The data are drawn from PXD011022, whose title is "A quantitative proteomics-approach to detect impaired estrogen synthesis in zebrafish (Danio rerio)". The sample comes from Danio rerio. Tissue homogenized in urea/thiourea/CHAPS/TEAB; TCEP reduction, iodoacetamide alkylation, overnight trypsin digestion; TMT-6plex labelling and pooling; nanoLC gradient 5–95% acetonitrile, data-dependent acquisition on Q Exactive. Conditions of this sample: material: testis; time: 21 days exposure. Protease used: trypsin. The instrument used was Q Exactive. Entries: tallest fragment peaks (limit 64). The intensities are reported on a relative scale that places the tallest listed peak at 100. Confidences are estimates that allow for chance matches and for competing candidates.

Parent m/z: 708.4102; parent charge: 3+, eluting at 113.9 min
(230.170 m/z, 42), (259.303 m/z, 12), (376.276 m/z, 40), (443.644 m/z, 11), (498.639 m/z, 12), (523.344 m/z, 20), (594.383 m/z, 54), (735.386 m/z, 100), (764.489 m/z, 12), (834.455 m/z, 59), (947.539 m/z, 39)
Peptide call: [TMT6plex]-YGGLDVLINNAGIAFK[TMT6plex] 0.90
Modified residues: a TMT 6/10/11-plex tag on the N-terminus and a TMT 6/10/11-plex tag on K16 | Molecular formula: C93[13C]8H161N21[15N]2O26 | Intensity explained: 91% | Backbone bonds with an ion: 7 of 15
Identified fragments:
  230.17 tag ion
  376.28 y1
  523.34 y2
  594.38 y3
  735.39 b5
  764.49 y5
  834.46 b6
  947.54 b7